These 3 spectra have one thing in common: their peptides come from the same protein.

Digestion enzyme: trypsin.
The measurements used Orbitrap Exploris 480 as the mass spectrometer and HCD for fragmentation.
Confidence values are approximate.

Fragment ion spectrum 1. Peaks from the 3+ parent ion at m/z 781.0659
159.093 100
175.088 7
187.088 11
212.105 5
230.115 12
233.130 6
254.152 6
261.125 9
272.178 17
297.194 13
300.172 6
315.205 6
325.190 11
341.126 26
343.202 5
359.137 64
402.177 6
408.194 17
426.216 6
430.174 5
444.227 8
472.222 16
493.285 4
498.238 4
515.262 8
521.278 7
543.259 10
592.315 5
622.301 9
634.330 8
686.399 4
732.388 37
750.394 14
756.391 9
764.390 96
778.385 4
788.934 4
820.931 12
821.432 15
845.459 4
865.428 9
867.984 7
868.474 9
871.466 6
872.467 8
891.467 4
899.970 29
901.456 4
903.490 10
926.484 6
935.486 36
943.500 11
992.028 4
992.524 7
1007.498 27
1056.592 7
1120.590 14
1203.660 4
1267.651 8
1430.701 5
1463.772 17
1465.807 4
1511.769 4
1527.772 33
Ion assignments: imm W at 159.093, y14²⁺ at 764.390, b3 at 359.137, y7-H2O at 732.388, y18²⁺ at 935.486, y14 at 1527.772, y17²⁺ at 899.970, y10 at 1007.498, b3-H2O at 341.126, y14-CH4SO at 1463.772, int. PYF at 408.194, int. WI-CO at 272.178, b4 at 472.222, y15²⁺ 13C at 821.432, y11 at 1120.590, y7 at 750.394, int. AGT at 230.115, y15²⁺ at 820.931, y10-CH4SO at 943.500, y18-CH4SO²⁺ at 903.490, b5 at 543.259, int. PY at 261.125, y8 at 865.428, y6 at 622.301, y12²⁺ at 634.330, y9-CH4SO at 872.467, y12 at 1267.651, a4 at 444.227, a5 at 515.262, int. IPYF at 521.278, y11-CH4SO at 1056.592, y19²⁺ 13C at 992.524, int. PY-CO at 233.130, int. WI at 300.172, y18-H2O²⁺ at 926.484, int. PYFIA at 592.315, int. IAGT at 343.202, int. AGT-H2O at 212.105, y19²⁺ at 992.028, y12-CH4SO at 1203.660, y7-CH4SO at 686.399, y15-CH4SO²⁺ at 788.934
Assignment: GDWIAGTIPYFIAADKGGM[Oxidation]VSR 99%

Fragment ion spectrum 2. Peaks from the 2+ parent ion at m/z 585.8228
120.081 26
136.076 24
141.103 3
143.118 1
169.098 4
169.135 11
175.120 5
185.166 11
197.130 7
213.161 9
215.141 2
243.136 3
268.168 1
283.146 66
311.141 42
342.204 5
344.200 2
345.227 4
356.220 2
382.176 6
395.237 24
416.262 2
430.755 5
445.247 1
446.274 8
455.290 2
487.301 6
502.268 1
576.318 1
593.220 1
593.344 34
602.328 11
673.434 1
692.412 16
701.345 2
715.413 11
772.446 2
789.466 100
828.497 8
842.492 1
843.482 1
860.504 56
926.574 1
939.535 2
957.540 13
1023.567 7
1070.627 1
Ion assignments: y7 at 789.466, a2 at 283.146, y8 at 860.504, b2 at 311.141, y5 at 593.344, imm F at 120.081, y7²⁺ at 395.237, imm Y at 136.076, y6 at 692.412, int. PV-CO at 169.135, y4 at 446.274, y9 at 1023.567, int. PV at 197.130, b3 at 382.176, y1 at 175.120, y8²⁺ at 430.755, int. AP at 169.098, y3 at 345.227, int. AP-CO at 141.103, int. PVF at 344.200, y7-NH3 at 772.446, int. PVFTG at 502.268, int. APV at 268.168, y8-NH3 at 843.482, y5-NH3 at 576.318, int. PVFT at 445.247, y8-H2O at 842.492
Assignment: FYAPVFTGIR 99%
Probable second peptide in the scan: VLELLDAAVAR (2+), giving b2 at 213.161, b3 at 342.204, y4 at 416.262, b4 at 455.290, y5 at 487.301, y6 at 602.328, y7 at 715.413, y8 at 828.497, y9 at 957.540, y10 at 1070.627

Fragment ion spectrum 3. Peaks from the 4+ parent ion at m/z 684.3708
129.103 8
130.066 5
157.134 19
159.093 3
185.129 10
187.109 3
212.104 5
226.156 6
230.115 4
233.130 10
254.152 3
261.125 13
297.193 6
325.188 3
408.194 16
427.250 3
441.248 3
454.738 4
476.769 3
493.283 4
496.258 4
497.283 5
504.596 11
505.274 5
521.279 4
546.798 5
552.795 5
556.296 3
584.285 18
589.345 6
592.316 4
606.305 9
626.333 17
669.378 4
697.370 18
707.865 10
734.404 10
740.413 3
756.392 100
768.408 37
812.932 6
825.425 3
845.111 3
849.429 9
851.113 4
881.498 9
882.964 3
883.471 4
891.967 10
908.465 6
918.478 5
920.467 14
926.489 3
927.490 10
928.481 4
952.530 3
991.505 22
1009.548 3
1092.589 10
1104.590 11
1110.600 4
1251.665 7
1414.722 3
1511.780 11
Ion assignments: y14²⁺ at 756.392, b7 at 768.408, y10 at 991.505, a2 at 157.134, int. PKGDWI at 697.370, int. PKGDW at 584.285, y12²⁺ at 626.333, int. PYF at 408.194, y9 at 920.467, int. PY at 261.125, y14³⁺ at 504.596, y11 at 1104.590, y14 at 1511.780, y13²⁺ at 707.865, y18²⁺ at 927.490, b11-H2O at 1092.589, y7 at 734.404, y17²⁺ at 891.967, int. PY-CO at 233.130, b2 at 185.129, y6 at 606.305, b8 at 881.498, y8 at 849.429, y12 at 1251.665, int. PK at 226.156, y15²⁺ at 812.932, int. AGT-H2O at 212.104, y11²⁺ at 552.795, y18-H2O²⁺ at 918.478, b11-H2O²⁺ at 546.798, b10²⁺ at 505.274, int. IPYF at 521.279, int. AGT at 230.115, b11 at 1110.600, y10²⁺ at 496.258, y17-H2O²⁺ 13C at 883.471, int. PYFIA at 592.316, a7 at 740.413, b9²⁺ at 476.769, imm W at 159.093, b9 at 952.530, y17-H2O²⁺ at 882.964, b10 at 1009.548, int. VS at 187.109, y13 at 1414.722, b8²⁺ at 441.248
Assignment: ALPKGDWIAGTIPYFIAADKGGMVSR 99%

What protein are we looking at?
Uncharacterized protein (C3Y92_01315, A0A4P6HLI5, Solidesulfovibrio carbinolicus).

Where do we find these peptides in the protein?
ALPKGDWIAGTIPYFIAADKGGMVSR (32-57), GDWIAGTIPYFIAADKGGMVSR (36-57), FYAPVFTGIR (246-255).

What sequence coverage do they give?
11% of the sequence (36 out of 333 residues).